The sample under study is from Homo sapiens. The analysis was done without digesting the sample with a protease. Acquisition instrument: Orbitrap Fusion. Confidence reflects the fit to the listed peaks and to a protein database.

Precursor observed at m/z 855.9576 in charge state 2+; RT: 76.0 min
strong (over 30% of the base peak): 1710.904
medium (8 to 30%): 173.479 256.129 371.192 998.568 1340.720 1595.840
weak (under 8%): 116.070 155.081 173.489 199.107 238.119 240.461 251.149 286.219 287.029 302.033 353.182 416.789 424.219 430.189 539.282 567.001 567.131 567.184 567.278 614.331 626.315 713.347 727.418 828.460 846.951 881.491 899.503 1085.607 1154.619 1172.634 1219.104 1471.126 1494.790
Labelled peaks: 1710.904 is p | 1595.840 is b16 | 1340.720 is b13 | 998.568 is b9 | 256.129 is y3-H2O | 371.192 is y4 | 846.951 is p-H2O++ | 614.331 is b5 | 155.081 is int. PG | 1154.619 is b11-H2O | 727.418 is b6 | 881.491 is b8-H2O | 1085.607 is b10 | 713.347 is y8 | 899.503 is b8 | 199.107 is y2-H2O | 1172.634 is b11 | 353.182 is y4-H2O | 626.315 is y7 | 828.460 is b7 | 1494.790 is b15 | 116.070 is y1 | 539.282 is y6 | 424.219 is y5-H2O | 251.149 is int. HL
Peptide matches: {"SLLYHLTAVSSPAPGTP": "very high, 99%"}
Mods: none
Elemental formula: C78H123N19O24
Share of listed intensity explained: 87%
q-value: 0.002
Protein's organism: Homo sapiens